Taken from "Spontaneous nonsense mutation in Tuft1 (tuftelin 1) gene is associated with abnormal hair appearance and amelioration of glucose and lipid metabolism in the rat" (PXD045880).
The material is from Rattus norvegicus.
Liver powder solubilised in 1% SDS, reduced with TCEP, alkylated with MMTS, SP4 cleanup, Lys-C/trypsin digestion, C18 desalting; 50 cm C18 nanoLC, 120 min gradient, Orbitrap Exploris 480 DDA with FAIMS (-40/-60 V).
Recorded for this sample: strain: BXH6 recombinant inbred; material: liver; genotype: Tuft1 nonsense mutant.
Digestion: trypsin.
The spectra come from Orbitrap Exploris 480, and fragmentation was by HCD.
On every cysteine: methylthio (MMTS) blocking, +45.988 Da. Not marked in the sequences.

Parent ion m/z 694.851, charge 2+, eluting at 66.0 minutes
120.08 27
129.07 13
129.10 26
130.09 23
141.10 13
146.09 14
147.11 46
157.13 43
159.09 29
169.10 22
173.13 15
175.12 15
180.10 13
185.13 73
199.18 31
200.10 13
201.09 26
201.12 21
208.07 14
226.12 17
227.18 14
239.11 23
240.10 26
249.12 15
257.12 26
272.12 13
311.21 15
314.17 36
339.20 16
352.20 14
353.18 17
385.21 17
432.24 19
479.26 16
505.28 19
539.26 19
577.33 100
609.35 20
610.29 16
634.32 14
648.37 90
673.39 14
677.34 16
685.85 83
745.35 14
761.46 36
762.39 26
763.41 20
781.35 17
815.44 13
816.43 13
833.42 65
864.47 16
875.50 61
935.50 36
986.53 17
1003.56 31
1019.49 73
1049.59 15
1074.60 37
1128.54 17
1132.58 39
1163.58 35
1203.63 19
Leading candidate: QQIWAQEGGPFK
Assignment confidence: 99%
Theoretical neutral mass: 1387.6884 Da; Matched intensity: 33%; Bonds covered: 6 of 11; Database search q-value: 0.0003; Source protein: Large ribosomal subunit protein bL32m (Mrpl32, D4AEG6); Observed mass: 1387.687 Da
Assignments: 120.08 -> imm(F); 129.10 -> y1-H2O; 130.09 -> y1-NH3; 147.11 -> y1; 159.09 -> imm(W); 239.11 -> b2-H2O; 240.10 -> b2-NH3; 257.12 -> b2; 352.20 -> b3-H2O; 353.18 -> b3-NH3; 505.28 -> y5; 539.26 -> b4-NH3; 634.32 -> y6; 685.85 -> precursor-H2O++; 745.35 -> y7-NH3; 833.42 -> y8; 1019.49 -> y9; 1132.58 -> y10
Probable co-eluting peptide: LAEAQNIAPSFVK/2 at m/z 694.38, with 185.13 -> b2; 385.21 -> b4; 577.33 -> y5; 648.37 -> y6; 761.46 -> y7; 875.50 -> y8; 1003.56 -> y9; 1074.60 -> y10; 1203.63 -> y11